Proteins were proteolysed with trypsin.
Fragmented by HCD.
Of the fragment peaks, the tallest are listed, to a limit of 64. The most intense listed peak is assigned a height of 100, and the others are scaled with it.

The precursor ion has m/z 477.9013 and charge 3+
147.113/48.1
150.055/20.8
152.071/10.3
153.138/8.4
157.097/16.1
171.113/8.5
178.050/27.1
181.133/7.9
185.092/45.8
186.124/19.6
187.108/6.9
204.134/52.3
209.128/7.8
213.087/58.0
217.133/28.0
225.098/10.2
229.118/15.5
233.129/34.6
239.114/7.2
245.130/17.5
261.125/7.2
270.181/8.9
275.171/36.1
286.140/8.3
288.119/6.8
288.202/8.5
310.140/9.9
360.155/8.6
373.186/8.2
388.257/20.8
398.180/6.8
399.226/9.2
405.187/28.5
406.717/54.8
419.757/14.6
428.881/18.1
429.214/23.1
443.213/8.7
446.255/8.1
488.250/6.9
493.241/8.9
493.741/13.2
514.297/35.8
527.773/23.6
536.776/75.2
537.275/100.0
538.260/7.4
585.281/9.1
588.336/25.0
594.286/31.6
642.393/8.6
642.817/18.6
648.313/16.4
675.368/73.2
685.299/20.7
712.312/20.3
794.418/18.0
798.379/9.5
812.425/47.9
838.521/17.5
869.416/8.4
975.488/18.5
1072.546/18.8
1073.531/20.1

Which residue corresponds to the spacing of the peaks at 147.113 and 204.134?
Gap: 57.021 | Match: glycine (G) | Residue mass: 57.021

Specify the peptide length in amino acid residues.
Number of residues: 13.

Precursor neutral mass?
In daltons, 1430.682, from (m/z − 1.00728) × 3.

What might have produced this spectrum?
{"FPDPYHSAELAGK": "confident"}

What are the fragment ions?
147.11 (y1+), 204.13 (y2+), 275.17 (y3+), 388.26 (y4+), 588.34 (y6+), 675.37 (y7+), 812.43 (y8+), 406.72 (y8++), 975.49 (y9+), 488.25 (y9++), 1072.55 (y10+), 536.78 (y10++), 594.29 (y11++), 642.82 (y12++), 428.88 (y12+++), 245.13 (b2+), 360.16 (b3+), 186.12 (y2-H2O+), 187.11 (y2-NH3+), 794.42 (y8-H2O+), 527.77 (y10-H2O++), 585.28 (y11-H2O++), 217.13 (a2+), 185.09 (PD-CO internal), 213.09 (PD internal), 225.10 (HS internal), 233.13 (PY-CO internal), 261.13 (PY internal), 288.12 (SAE internal), 310.14 (PDP internal), 398.18 (PYH internal), 685.30 (PYHSAE internal), 429.21 (y12+++ M+1), 537.28 (y10++ M+1)